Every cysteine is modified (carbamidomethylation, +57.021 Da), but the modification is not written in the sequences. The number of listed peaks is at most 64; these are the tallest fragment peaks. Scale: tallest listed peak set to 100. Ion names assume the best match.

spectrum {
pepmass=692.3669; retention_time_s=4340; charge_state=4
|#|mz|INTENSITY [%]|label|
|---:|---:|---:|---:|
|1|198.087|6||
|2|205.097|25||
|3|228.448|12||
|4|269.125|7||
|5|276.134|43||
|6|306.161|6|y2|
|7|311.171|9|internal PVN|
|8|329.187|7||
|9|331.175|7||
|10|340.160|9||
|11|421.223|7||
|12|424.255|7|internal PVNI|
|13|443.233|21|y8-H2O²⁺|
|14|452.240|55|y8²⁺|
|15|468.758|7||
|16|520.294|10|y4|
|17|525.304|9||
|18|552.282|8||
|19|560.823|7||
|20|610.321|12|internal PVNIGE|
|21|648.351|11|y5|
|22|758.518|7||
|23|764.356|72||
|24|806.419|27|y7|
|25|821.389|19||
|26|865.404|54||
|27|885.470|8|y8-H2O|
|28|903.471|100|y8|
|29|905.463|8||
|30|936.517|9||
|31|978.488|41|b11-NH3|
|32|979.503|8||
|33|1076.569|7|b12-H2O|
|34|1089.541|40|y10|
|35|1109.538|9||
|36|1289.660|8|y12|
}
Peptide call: GTPVNIGEAVGVIAAQSIGEPGTQLTMR
Assignment confidence: 90%
Chemical formula: C118H200N34O40S | Theoretical neutral mass: 2765.4382 Da | Error: +0.1 ppm | Bond coverage: 7 of 27 | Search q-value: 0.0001 | Precursor neutral mass: 2765.438 Da | Order not fixed by the main ion series: G1-Q16, S17-I18, G19-E20, G22-T23, L25-T26, M27-R28
Likely co-fragmented peptide: FGAMLTPDDYVR [z=2] - b2 205.097, b3 276.134, y4 552.282, y6 764.356, y7 865.404, y9 1109.538

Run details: Species sampled: Caulobacter vibrioides. Experimental condition: strain: NA1000 derivative; material: cells; extract: anti-FLAG co-immunoprecipitation after formaldehyde crosslinking. The protease here was trypsin. The measurements used Q Exactive Plus as the mass spectrometer and HCD for fragmentation.